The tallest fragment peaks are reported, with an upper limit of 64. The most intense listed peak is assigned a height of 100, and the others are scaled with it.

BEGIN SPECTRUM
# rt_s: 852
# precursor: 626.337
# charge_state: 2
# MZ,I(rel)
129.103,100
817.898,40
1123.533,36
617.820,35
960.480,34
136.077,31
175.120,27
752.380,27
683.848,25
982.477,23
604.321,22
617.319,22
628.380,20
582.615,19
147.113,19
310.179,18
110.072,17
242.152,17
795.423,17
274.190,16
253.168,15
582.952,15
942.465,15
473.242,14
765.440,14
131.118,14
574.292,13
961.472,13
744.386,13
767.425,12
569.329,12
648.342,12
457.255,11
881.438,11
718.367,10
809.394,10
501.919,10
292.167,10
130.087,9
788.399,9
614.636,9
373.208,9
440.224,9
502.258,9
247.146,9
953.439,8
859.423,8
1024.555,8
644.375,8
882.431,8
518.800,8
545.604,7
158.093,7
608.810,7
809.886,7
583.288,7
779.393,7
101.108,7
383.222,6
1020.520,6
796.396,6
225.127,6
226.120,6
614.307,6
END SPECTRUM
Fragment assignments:
- 175.120: y1 +R
- 457.255: y4 +PQG
- 604.321: y5 +F
- 718.367: y6 +N
- 881.438: y7 +Y
- 982.477: y8 +T
- 648.342: b5
- 795.423: b6 +F
- 1020.520: b8 +PQ
- 158.093: y1-NH3
- 440.224: y4-NH3
- 253.168: b2-NH3
- 502.258: b8-NH3++
- 767.425: a6
- 617.319: precursor-H2O++
- 617.820: precursor-NH3++
- 136.077: Y immonium
Match: IRTYNFPQGR, probability 99%
Molecular formula: C56H86N18O15 | From protein: Peptide chain release factor 1 (prfA, A0A8S0XAE8) | Location: 305-314 | Taxon: Acididesulfobacillus acetoxydans | Order not shown by the fragments: I1-R2, P7-Q8

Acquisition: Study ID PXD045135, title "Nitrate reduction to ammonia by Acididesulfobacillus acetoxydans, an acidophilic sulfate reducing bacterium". Sample organism: Acididesulfobacillus acetoxydans. Recorded for this sample: strain: DSM 29876; material: cells; medium: anoxic basal medium with glycerol and yeast extract; time: mid-exponential phase; treatment: sulfate as electron acceptor (20 mM sulfate). Proteolysis: trypsin. The peptide ions were fragmented by HCD; the mass spectrometer was Orbitrap Exploris 480.